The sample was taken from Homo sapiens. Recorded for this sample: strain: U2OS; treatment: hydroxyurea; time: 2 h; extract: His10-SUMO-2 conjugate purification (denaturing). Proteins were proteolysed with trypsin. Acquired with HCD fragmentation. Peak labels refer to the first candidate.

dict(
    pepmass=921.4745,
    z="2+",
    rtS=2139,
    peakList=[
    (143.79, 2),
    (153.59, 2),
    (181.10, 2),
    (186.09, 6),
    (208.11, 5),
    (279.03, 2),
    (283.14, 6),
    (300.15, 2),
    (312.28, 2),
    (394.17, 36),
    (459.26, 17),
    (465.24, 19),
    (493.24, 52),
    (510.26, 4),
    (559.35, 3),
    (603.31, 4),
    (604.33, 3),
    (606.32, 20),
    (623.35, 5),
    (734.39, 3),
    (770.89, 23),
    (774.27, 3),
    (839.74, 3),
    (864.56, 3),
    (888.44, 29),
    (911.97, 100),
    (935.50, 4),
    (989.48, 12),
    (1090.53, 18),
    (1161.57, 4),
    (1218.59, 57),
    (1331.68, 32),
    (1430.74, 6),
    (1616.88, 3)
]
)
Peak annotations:
459.26 y4
603.31 y6
888.44 y9
989.48 y10
1090.53 y11
1161.57 y12
1218.59 y13
1331.68 y14
1430.74 y15
283.14 b3
510.26 b5
623.35 b6
770.89 y16-H2O^2+
208.11 b2-H2O
394.17 b4-NH3
493.24 b5-NH3
606.32 b6-NH3
734.39 b8-NH3
935.50 b10-H2O
911.97 prec-H2O^2+
186.09 internal GQ
Peptide: QPGQVIGATTPSTGSPTNK picked at isotope +1 [0.90]
Calculated monoisotopic mass: 1839.9327 Da | Protein match: YEATS domain-containing protein 2 (YEATS2, Q9ULM3) | Position in protein: 505-523